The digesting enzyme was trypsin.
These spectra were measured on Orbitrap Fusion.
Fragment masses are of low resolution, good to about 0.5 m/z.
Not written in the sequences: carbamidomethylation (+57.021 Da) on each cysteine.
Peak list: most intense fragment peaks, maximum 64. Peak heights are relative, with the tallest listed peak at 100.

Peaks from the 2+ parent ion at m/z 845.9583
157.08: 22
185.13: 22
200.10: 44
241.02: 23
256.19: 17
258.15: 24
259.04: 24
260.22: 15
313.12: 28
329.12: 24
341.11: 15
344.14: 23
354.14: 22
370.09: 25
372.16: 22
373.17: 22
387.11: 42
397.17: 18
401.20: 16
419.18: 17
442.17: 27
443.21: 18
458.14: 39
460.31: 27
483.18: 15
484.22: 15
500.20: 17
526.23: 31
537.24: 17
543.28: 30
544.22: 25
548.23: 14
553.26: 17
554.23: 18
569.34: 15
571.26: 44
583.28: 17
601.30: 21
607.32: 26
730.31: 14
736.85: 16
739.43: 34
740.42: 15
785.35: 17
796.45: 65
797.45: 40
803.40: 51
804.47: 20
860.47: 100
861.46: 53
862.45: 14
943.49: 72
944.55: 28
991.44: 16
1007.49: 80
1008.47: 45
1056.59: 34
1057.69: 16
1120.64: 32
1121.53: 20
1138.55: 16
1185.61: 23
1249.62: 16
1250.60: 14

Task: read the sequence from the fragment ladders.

Precursor m/z 845.9583 at 2+ works out to 1689.902 Da neutral mass.

y ladder as read from the C-terminus, with water plus a proton (19.018) as the base:
y2 260.22: +241.20 = perhaps K/Q + L/I (order unknown)
y3 373.17: +112.95 = L/I
y4 460.31: +87.14 = S
y5 607.32: +147.01 = maybe F, or M(+15.99)
y7 803.40: +196.08 = perhaps P + V (order unknown)
y8 860.47: +57.07 = G
y9 1007.49: +147.02 = F
y10 1120.64: +113.15 = L/I
y11 1249.62: +128.98 = E
MH+ - last y ion: 441.29 = a gap that this step does not resolve

Here is the b series, read from the N-terminus and starting from a proton (1.007):
b2 185.13: +184.12 = perhaps A + L/I, or P + S (order unknown)
b3 313.12: +127.99 = K/Q
b4 442.17: +129.05 = E
b5 571.26: +129.09 = E

Together the steps give <184.12>(K/Q)EELFG<196.08><147.01>SL<241.20>, with each open stretch written as its mass. I and L are not distinguished.

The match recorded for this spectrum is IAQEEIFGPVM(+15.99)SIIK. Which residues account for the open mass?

184.12 Da is IA, whose residues add up to 184.121.
196.08 Da is PV, whose residues add up to 196.121.
147.01 Da is M(+15.99), whose residues add up to 147.035.
241.20 Da is IK, whose residues add up to 241.179.
Whole peptide: calculated 1689.901 Da, measured 1689.902.

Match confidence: 99%
Peak labels:
- y8, 860.47
- y9, 1007.49
- y8 M+1, 861.46
- y7, 803.40
- y9 M+1, 1008.47
- b5, 571.26
- y10, 1120.64
- a5, 543.28
- b3, 313.12
- y4, 460.31
- b4, 442.17
- y5, 607.32
- a2, 157.08
- b2, 185.13
- y3, 373.17
- y10 M+1, 1121.53
- y7 M+1, 804.47
- b5-NH3, 554.23
- b5-H2O, 553.26
- y11, 1249.62
- y2, 260.22
- y11 M+1, 1250.60